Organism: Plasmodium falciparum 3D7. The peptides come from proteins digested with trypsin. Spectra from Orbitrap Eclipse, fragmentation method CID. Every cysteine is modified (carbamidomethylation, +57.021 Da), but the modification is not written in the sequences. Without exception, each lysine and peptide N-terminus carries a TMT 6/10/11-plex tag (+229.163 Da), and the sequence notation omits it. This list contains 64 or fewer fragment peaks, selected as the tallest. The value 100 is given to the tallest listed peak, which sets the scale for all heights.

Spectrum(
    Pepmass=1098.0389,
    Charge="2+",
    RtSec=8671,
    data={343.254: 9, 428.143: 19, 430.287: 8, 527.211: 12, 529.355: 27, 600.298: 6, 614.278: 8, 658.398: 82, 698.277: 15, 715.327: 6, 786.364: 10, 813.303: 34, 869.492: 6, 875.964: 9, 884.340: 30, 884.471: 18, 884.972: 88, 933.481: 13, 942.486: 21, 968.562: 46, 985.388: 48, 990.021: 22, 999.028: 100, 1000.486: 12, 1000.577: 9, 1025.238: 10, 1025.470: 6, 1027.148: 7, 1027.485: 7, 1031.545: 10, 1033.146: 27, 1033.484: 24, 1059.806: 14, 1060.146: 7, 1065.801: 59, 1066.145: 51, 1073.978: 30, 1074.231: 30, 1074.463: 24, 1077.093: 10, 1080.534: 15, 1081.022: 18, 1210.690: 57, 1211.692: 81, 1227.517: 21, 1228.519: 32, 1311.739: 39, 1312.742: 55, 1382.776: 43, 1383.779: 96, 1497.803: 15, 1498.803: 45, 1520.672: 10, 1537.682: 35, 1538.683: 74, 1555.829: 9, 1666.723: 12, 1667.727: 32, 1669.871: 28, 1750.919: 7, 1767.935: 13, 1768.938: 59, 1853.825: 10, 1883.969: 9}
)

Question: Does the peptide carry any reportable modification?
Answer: Modified: yes (phosphorylation on T18).

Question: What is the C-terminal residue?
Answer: Threonine, written T.

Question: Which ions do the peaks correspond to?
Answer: 658.398: b4+; 1211.692: b9+ 13C; 1210.690: b9+; 1312.742: b10+ 13C; 985.388: y9+; 968.562: b7+; 1382.776: b11+; 1311.739: b10+; 1537.682: y14+; 813.303: y7+; 884.340: y8+; 529.355: b3+; 1227.517: y11+; 428.143: y3+; 1497.803: b12+; 698.277: y6+; 1767.935: b15+; 1666.723: y15+; 527.211: y4+; 786.364: y8-H3PO4+; 343.254: b1+; 430.287: b2+; 1750.919: b15-NH3+; 869.492: b6+; 600.298: y6-H3PO4+; 715.327: y7-H3PO4+

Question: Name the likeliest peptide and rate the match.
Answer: {"LSVEPNVELTADGNVDLT(+79.97)": 0.99}

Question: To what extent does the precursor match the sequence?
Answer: Error in ppm: +1.1 (calculated m/z 1098.0377).

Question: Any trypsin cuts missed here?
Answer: Count: 0.

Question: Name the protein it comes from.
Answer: Alpha-soluble NSF attachment protein, putative (PF3D7_0509000, Q8I0X0), residues 281 to 298.